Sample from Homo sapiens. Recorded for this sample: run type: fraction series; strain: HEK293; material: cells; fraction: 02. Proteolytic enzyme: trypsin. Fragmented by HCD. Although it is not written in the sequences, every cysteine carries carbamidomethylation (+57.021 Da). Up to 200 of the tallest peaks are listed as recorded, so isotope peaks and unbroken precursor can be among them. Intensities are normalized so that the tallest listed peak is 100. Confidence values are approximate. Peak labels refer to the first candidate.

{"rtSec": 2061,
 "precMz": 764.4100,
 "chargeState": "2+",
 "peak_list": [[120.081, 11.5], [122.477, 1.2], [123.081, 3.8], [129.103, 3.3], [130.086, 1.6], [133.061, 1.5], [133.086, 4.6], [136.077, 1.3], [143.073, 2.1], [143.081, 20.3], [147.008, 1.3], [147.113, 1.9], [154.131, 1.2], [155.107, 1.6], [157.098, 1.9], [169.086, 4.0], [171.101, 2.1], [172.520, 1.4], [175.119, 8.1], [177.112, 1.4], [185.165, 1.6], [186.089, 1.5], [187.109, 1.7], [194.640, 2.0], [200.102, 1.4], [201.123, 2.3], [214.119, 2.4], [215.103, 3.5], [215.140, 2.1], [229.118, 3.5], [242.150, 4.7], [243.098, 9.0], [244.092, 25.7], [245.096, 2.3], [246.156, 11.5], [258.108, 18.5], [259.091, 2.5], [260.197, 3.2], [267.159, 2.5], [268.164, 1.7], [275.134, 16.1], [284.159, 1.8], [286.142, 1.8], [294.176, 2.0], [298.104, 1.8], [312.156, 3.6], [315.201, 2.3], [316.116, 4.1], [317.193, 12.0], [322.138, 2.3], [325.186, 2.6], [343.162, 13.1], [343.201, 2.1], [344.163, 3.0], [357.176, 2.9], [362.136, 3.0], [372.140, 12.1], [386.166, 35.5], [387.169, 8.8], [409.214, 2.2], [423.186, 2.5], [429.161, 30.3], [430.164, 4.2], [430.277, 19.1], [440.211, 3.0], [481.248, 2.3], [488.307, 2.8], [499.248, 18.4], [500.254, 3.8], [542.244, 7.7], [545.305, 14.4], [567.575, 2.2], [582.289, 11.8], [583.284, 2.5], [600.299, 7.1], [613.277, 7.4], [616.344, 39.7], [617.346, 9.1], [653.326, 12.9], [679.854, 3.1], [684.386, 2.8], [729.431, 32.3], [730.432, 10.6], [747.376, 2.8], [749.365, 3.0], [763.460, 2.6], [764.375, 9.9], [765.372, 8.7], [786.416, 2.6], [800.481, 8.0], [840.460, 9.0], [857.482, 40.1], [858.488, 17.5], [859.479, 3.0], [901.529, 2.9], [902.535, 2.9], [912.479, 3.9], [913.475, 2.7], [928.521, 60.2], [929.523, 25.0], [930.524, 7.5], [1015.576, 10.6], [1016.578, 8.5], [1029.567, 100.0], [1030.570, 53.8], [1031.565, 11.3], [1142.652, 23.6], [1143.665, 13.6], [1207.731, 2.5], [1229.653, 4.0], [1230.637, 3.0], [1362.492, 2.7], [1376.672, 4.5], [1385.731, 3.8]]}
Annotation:
175.119  y1
246.156  y2
317.193  y3
430.277  y4
545.305  y5
616.344  y6
729.431  y7
857.482  y8
928.521  y9
1029.567  y10
1142.652  y11
1385.731  y13
143.081  b1
258.108  b2
386.166  b3
499.248  b4
600.299  b5
912.479  b8
840.460  y8-17
582.289  b5-18
653.326  b6-18
200.102  int AQ
201.123  int DL-28
215.140  int LT
229.118  int DL
242.150  int QL
244.092  int DQ
357.176  int DQL
245.096  int DQ 13C
387.169  b3 13C
500.254  b4 13C
617.346  y6 13C
730.432  y7 13C
858.488  y8 13C
913.475  b8 13C
929.523  y9 13C
930.524  y9 13C2
1030.570  y10 13C
1031.565  y10 13C2
1143.665  y11 13C
Candidates:
1) (+43.01)-VDQLTAQLADLAAR, 99%
Modified residues: carbamylation on the N-terminus | Mass error: +0.1 ppm | Explained intensity: 70% | Taxon: Homo sapiens | Observed mass: 1526.805 Da